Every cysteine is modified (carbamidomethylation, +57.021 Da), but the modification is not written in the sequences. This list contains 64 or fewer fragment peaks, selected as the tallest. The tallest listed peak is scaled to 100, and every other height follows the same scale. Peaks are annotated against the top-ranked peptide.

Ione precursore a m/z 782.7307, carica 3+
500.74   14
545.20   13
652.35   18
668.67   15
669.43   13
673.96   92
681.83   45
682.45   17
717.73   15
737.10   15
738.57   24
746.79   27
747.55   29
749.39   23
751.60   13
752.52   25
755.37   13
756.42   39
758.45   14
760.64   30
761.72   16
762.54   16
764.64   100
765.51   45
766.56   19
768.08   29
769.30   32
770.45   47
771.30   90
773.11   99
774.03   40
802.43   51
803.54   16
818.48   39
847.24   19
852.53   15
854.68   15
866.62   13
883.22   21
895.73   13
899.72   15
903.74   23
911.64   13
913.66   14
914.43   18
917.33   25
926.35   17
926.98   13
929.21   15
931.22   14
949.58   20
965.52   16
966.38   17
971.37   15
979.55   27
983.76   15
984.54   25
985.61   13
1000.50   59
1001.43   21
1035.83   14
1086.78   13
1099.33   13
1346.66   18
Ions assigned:
mz,ion
802.43,y7
949.58,y8 +F
1346.66,y11 +PWN
673.96,y11^2
854.68,y14^2 +M(ox)IT
883.22,y15^2 +G
926.35,y16^2 +S
1000.50,b10
500.74,b10^2
773.11,b14^2
979.55,b18^2
1086.78,b20^2 +IT
803.54,y7+i
1001.43,b10+i
Proposed peptide: QPIGVSGM(ox)ITPWNFPNAMITR - leaning; alternatively QPIGVSGMITPWNFPNAM(ox)ITR - doubtful

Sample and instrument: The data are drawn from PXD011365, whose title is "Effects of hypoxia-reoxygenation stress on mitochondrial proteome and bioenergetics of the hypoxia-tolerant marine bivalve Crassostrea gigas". Biological source: Magallana gigas. The sample: material: gill mitochondria; extract: phosphoprotein-enriched mitochondrial proteins. enzyme=trypsin. Which fragmentation method? CID. Fragment m/z values are accurate only to about 0.5.